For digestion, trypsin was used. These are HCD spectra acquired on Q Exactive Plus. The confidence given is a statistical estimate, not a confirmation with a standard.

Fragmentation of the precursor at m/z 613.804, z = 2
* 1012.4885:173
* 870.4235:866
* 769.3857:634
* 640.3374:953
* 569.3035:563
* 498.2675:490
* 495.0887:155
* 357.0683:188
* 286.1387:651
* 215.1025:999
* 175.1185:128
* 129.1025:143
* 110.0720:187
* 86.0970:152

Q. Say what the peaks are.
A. b2 (215.1025), b3 (286.1387), y4 (498.2675), y5 (569.3035), y6 (640.3374), y7 (769.3857), y8 (870.4235), y10 (1012.4885)

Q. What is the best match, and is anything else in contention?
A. VDAATEAAPRPE
How sure: 99%

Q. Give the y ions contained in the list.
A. y4, y5, y6, y7, y8 and y10.

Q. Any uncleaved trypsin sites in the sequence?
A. None present.

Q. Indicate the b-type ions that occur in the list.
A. b2 and b3.